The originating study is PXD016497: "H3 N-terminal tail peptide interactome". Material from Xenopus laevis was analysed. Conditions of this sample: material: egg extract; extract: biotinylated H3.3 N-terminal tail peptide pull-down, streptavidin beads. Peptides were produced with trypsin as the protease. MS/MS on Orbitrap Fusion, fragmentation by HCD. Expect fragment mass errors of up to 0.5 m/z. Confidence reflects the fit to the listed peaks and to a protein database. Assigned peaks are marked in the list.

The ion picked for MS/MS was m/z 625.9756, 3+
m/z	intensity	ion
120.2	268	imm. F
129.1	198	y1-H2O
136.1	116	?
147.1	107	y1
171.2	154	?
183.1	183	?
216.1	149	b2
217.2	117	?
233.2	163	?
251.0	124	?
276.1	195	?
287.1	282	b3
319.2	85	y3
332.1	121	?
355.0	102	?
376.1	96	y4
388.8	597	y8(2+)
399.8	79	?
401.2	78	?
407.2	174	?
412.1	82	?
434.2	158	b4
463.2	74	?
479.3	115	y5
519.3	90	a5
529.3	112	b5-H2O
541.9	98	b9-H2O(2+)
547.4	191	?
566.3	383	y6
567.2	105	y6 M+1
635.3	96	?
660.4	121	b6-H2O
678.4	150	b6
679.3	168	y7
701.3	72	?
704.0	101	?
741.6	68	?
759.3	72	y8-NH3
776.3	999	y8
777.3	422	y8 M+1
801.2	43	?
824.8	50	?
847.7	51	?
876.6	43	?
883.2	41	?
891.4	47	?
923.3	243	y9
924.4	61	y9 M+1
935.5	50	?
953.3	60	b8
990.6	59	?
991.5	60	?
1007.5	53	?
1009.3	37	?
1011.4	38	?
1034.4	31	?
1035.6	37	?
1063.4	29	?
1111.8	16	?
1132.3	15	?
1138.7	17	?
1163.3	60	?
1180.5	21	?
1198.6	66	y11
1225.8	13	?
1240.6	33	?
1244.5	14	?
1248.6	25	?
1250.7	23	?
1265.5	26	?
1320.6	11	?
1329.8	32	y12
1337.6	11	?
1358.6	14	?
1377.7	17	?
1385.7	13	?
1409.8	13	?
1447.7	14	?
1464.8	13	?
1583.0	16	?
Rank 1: TNAFIMFQFPLSCGATK - 0.99
Formula: C86H130N20O23S2 | Calculated monoisotopic mass: 1874.9059 Da | Intensity explained: 61% | Bonds covered: 13 of 16 | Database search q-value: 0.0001 | Observed mass: 1874.905 Da